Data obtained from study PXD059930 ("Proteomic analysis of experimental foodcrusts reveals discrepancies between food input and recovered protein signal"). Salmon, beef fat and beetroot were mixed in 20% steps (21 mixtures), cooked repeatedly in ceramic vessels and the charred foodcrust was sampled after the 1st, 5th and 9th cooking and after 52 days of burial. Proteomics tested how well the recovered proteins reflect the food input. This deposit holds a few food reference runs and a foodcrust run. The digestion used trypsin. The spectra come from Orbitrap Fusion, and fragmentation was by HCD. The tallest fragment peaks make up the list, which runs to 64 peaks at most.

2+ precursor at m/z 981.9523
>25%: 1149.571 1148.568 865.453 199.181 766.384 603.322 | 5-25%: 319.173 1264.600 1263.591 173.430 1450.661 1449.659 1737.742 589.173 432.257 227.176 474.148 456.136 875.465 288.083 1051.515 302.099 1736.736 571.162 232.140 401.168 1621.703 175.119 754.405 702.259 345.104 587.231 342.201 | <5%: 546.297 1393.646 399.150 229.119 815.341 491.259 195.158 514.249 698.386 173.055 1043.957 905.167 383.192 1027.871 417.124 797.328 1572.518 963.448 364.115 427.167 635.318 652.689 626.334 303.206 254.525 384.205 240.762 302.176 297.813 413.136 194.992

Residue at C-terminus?
Arginine (R).

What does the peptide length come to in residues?
19 residues.

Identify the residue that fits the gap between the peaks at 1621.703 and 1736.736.
Gap 115.033: asparagine (N) with deamidation, residue mass 115.027.

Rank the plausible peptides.
LIN(deam)GDGEDPADVYGNISGR (99%)

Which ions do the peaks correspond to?
internal N(deam)G (173.055) | y1 (175.119) | a2 (199.181) | b2 (227.176) | internal IN(deam) (229.119) | y2 (232.140) | internal N(deam)GD (288.083) | internal DGE (302.099) | y3 (319.173) | b3 (342.201) | internal N(deam)GDG (345.104) | internal PADV (383.192) | internal GEDP (399.150) | internal IN(deam)GD (401.168) | internal DGED (417.124) | y4 (432.257) | b5 (514.249) | y5 (546.297) | y6 (603.322) | y7 (766.384) | b8-18 (797.328) | b8 (815.341) | y8 (865.453) | y9-17 (963.448) | y10 (1051.515) | y11 (1148.568) | y11+i (1149.571) | y12 (1263.591) | y12+i (1264.600) | y14 (1449.659) | y14+i (1450.661) | y16 (1621.703) | y17 (1736.736) | y17+i (1737.742)